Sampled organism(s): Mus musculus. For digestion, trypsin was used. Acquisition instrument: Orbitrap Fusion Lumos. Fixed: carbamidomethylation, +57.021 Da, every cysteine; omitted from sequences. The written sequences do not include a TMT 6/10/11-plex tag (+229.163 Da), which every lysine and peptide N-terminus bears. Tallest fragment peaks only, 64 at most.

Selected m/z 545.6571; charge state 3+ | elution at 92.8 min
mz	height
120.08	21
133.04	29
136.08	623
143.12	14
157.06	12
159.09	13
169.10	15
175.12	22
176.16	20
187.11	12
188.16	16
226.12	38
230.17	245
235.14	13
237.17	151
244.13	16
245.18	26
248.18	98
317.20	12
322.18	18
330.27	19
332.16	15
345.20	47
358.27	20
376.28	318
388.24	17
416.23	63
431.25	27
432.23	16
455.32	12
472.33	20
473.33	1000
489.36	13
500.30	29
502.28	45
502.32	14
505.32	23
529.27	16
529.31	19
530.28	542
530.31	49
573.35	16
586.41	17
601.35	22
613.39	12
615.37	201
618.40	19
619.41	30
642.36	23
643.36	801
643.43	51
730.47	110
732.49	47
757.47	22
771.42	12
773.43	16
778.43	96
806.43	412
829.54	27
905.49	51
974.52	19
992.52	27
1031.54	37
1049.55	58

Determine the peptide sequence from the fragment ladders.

Neutral precursor mass: 1633.949 Da, from m/z 545.6571 at charge 3+.

Start at 19.018 (water plus a proton) and follow the y series from the C-terminus:
y1 376.28: +357.26 = K(+229.16)
y2 473.33: +97.05 = P
y3 586.41: +113.08 = L/I
y4 643.43: +57.02 = G
y5 730.47: +87.04 = S
y6 829.54: +99.07 = V
Mass difference, last y ion to MH+: 805.42 = unidentified residues

b-ion ladder, read starting at the N-terminus, from a single proton (1.007):
b1 345.20: +344.19 = D with the terminal +229.16
b2 416.23: +71.03 = A
b3 530.28: +114.05 = N
b4 643.36: +113.08 = L/I
b5 806.43: +163.07 = Y
b6 905.49: +99.06 = V
b7 992.52: +87.03 = S
b8 1049.55: +57.03 = G
From the last b ion to the whole peptide (MH+, less water): 567.40 = unidentified residues

The peptide assignment is DANLYVSGLPK, for which the calculated mass is 1633.945 Da. Telling L from I takes more than these masses.

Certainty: 0.99
Peak identities:
136.08,imm. Y
169.10,internal VS-H2O
187.11,internal VS
226.12,internal VSG-H2O
230.17,tag ion
237.17,y_2++
244.13,internal VSG
317.20,a_1
345.20,b_1
358.27,y_1-H2O
376.28,y_1
388.24,a_2
416.23,b_2
455.32,y_2-H2O
473.33,y_2
502.28,a_3
530.28,b_3
586.41,y_3
615.37,a_4
643.36,b_4
643.43,y_4
730.47,y_5
778.43,a_5
806.43,b_5
829.54,y_6
905.49,b_6
974.52,b_7-H2O
992.52,b_7
1031.54,b_8-H2O
1049.55,b_8